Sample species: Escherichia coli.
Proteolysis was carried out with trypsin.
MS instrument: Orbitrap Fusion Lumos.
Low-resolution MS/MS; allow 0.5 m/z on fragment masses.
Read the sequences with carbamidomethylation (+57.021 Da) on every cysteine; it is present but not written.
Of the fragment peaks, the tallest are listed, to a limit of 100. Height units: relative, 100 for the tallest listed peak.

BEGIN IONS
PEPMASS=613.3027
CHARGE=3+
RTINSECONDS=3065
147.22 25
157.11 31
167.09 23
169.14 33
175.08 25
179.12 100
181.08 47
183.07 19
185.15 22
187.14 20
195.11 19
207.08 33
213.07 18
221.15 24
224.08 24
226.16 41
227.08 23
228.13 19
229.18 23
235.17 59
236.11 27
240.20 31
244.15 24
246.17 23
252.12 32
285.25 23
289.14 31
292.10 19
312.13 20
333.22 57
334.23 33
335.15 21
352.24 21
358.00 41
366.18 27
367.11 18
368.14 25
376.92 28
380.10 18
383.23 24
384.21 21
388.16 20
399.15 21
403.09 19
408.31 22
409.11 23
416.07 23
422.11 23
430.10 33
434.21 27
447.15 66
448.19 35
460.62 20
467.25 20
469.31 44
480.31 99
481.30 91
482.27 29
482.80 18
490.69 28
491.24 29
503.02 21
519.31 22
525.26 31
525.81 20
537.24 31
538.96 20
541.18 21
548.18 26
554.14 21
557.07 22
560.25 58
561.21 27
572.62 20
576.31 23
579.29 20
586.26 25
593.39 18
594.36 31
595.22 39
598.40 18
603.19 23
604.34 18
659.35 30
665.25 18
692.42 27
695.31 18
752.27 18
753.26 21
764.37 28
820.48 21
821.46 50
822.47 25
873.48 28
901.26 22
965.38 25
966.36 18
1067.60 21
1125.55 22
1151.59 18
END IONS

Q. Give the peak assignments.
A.
ion	m/z
y1	147.22
y3	333.22
y4	447.15
y5	560.25
y6	659.35
y8	873.48
y10	1067.60
y13++	695.31
y15++	752.27
b1	207.08
b5	586.26
b9	965.38
a1	179.12
b7-H2O or b14++	753.26
y5 isotope	561.21
b9 isotope	966.36

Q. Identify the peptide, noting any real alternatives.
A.
* (carb)-YQGGHNAGHTLVINGEK - probable, 90%

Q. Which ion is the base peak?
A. m/z 179.12 = a1; the first residue (Y), charge 1+, minus CO.

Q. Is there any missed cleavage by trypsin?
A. Zero.

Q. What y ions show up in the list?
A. y1, y3, y4, y5, y6, y8, y10, y13 and y15.

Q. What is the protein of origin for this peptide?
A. Adenylosuccinate synthetase (purA, P0A7D6), residues 34 to 50.